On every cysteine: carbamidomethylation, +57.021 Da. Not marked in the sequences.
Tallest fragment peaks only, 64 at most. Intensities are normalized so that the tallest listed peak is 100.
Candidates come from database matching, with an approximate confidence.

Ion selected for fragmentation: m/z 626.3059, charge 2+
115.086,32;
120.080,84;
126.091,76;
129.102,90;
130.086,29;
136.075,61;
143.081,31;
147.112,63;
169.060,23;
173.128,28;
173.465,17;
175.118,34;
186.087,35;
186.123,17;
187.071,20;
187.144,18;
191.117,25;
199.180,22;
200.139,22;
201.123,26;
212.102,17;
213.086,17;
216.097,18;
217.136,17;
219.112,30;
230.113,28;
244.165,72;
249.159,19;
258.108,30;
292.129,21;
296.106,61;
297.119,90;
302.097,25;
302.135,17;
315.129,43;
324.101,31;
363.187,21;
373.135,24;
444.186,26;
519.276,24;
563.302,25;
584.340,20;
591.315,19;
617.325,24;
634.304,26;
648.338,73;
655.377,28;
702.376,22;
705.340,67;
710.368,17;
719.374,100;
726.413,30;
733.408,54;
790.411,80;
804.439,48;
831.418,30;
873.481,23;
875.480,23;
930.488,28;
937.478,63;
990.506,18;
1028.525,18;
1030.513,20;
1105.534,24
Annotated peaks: 147.112 is y_1 +K | 244.165 is y_2 +P | 591.315 is y_5 +SM(+15.99)L | 648.338 is y_6 +G | 719.374 is y_7 +A | 790.411 is y_8 +A | 937.478 is y_9 +F | 187.071 is b_2 +EG | 315.129 is b_3 +Q | 129.102 is y_1-H2O | 130.086 is y_1-NH3 | 584.340 is y_6-CH4SO | 655.377 is y_7-CH4SO | 726.413 is y_8-CH4SO | 873.481 is y_9-CH4SO | 1105.534 is y_11-NH3 | 169.060 is b_2-H2O | 297.119 is b_3-H2O | 444.186 is b_4-H2O | 216.097 is AGS internal | 120.080 is immonium F
Match: EGQFAAGSM(+15.99)LPK - 0.99
Formula: C54H86N14O18S
Calculated monoisotopic mass: 1250.5965 Da
Share of listed intensity explained: 45%
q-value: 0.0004
Precursor neutral mass: 1250.597 Da
Order taken from the database: E1-G2, S8-L10

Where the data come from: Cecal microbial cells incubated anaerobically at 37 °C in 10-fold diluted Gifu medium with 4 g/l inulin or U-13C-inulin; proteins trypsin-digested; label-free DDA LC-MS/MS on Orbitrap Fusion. The protein sample was treated with trypsin for digestion. Acquisition: HCD on Orbitrap Fusion.